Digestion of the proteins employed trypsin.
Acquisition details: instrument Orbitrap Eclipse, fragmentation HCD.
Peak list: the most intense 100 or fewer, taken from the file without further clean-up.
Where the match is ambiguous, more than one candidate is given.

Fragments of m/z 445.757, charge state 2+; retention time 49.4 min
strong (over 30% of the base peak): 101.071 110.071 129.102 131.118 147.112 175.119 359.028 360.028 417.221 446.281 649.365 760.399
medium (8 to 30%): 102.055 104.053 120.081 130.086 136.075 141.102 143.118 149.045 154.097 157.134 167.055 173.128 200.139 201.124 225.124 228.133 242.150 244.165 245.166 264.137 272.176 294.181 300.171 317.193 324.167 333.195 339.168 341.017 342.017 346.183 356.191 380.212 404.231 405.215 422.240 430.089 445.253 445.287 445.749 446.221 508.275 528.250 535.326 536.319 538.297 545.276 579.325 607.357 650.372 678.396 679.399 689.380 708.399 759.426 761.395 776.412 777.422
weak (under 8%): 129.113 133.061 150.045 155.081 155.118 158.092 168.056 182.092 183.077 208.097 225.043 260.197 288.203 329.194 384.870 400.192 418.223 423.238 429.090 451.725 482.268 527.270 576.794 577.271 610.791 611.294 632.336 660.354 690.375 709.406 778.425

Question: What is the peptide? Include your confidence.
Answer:
- LQNIQFK (confident, 99%)

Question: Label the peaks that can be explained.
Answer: imm Q 101.071, imm F 120.081, y1-H2O 129.102, y1-NH3 130.086, y1 147.112, b2-NH3 225.124, b2 242.150, y2 294.181, b3-NH3 339.168, b3 356.191, y3-H2O 404.231, y3-NH3 405.215, y3 422.240, y4 535.326, b5-H2O 579.325, y5-NH3 632.336, y5 649.365, y5 isotope 650.372, y6-NH3 760.399, y6-NH3 isotope 761.395, y6 777.422, y6 isotope 778.425

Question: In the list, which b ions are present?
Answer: b2 and b3.

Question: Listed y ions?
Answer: y1, y2, y3, y4, y5 and y6.

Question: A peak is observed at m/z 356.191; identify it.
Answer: The peak at m/z 356.191 is assigned to b3, which represents the first 3 residues (LQN), charge 1+.